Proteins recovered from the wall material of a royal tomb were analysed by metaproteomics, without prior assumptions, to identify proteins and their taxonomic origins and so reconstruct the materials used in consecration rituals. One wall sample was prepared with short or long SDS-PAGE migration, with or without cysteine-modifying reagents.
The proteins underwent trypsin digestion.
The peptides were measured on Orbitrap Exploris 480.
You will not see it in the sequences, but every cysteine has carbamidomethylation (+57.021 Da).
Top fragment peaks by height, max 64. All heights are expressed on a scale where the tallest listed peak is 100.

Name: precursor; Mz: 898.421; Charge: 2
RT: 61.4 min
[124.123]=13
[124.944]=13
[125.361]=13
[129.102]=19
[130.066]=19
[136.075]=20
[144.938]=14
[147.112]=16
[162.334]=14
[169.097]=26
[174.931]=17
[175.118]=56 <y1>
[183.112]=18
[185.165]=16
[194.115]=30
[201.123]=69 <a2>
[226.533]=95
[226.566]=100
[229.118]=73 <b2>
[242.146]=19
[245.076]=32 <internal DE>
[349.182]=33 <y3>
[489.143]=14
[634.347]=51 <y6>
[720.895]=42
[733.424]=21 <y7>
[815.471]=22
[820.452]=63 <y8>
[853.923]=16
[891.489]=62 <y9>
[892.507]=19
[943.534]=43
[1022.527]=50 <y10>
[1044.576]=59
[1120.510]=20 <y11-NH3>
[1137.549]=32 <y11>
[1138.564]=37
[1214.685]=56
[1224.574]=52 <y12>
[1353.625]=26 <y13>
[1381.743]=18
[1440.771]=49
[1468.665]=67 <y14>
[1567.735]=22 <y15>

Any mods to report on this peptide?
No modifications to list.

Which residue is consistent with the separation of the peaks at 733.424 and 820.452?
Gap of 87.028 observed, consistent with residue mass 87.032 for serine (S).

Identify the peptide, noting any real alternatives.
EVVDESDMASVATISSR (0.99)

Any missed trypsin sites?
It has none.